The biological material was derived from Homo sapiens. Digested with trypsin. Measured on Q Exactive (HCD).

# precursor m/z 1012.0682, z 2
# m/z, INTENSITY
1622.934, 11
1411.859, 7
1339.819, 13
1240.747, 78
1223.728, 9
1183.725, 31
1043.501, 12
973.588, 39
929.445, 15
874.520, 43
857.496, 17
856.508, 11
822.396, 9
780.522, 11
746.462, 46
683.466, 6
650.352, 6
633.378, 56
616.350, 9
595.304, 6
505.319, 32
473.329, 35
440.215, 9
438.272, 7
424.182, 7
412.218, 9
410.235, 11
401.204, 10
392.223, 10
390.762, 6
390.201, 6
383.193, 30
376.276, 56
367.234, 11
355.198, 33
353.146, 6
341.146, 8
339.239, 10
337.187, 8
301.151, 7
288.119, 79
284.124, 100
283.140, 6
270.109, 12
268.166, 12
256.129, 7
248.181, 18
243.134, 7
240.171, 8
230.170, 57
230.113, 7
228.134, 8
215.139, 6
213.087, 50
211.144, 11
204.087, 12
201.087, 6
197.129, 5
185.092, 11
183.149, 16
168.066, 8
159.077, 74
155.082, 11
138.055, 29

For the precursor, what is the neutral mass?
2022.122 Da = 2 × (m/z − 1.00728).

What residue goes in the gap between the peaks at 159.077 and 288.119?
Observed difference: 129.042. Matching residue: glutamate (E). Residue mass: 129.043.

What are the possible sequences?
SAELPDAVGPIVQLQEK(+229.16)
Chance of being right: 0.99

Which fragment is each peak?
int GP at 155.082, b2 at 159.077, int LP-CO at 183.149, int PD-CO at 185.092, int AE at 201.087, int LP at 211.144, int PD at 213.087, int EL-CO at 215.139, int VQ at 228.134, tag ion at 230.170, int EL at 243.134, int GPI at 268.166, b3-H2O at 270.109, int PDA at 284.124, b3 at 288.119, int VGPI at 367.234, y1 at 376.276, b4-H2O at 383.193, b4 at 401.204, int PIVQ at 438.272, int PDAVG at 440.215, y2 at 505.319, y3-NH3 at 616.350, y3 at 633.378, y4 at 746.462, b9-H2O at 822.396, y5-H2O at 856.508, y5-NH3 at 857.496, y5 at 874.520, y6 at 973.588, y8 at 1183.725, y9-NH3 at 1223.728, y9 at 1240.747, y10 at 1339.819, y13 at 1622.934

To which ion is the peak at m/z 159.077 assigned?
m/z 159.077 is due to b2, that is, the first 2 residues (SA), charge 1+.

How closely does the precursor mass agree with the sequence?
Calc. m/z 1012.0673, error +0.9 ppm.

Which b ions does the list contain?
b2, b3 and b4.

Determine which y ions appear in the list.
y1, y2, y3, y4, y5, y6, y8, y9, y10 and y13.